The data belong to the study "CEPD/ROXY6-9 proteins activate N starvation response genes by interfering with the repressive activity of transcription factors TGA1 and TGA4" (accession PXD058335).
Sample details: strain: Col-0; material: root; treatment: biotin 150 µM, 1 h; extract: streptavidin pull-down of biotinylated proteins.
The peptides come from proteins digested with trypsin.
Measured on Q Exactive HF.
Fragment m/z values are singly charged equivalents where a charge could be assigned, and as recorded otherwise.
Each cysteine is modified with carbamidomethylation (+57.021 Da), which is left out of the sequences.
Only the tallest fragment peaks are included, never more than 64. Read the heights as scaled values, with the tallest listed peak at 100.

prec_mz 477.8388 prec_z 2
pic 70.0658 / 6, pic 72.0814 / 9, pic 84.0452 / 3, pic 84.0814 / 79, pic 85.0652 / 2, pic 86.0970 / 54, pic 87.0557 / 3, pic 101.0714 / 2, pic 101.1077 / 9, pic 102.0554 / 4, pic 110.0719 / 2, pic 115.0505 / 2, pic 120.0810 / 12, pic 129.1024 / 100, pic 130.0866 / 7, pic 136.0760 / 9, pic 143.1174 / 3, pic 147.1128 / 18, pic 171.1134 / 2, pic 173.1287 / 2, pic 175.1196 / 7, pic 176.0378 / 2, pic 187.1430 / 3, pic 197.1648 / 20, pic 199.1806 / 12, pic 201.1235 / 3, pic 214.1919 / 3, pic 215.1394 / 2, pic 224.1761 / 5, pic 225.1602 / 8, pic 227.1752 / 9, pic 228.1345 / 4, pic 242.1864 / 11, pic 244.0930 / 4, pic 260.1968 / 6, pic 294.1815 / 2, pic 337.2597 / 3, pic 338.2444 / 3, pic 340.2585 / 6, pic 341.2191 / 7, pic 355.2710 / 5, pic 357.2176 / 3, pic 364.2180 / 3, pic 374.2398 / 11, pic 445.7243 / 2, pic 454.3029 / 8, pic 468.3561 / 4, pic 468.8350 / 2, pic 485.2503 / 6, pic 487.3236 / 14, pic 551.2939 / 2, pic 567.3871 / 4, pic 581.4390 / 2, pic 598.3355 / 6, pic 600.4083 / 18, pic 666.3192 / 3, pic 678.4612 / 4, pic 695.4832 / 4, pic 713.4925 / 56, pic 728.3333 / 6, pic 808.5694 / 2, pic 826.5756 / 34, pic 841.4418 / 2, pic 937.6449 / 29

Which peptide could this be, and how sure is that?
KLLLLNLK
Conf.: confident

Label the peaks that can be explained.
imm(K-NH3) (84.0814), imm(L/I) (86.0970), imm(N) (87.0557), a1 (101.1077), y1-H2O (129.1024), y1-NH3 (130.0866), y1 (147.1128), int LL-CO (199.1806), a2 (214.1919), b2-H2O (224.1761), b2-NH3 (225.1602), int LL (227.1752), int LN (228.1345), b2 (242.1864), y2 (260.1968), b3-H2O (337.2597), b3-NH3 (338.2444), int LLL (340.2585), int LLN (341.2191), b3 (355.2710), y3-NH3 (357.2176), y3 (374.2398), int LLLN (454.3029), b4 (468.3561), parent-H2O^2+ (468.8350), y4 (487.3236), b5 (581.4390), y5 (600.4083), b6-NH3 (678.4612), b6 (695.4832), y6 (713.4925), b7 (808.5694), y7 (826.5756)

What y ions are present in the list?
y1, y2, y3, y4, y5, y6 and y7.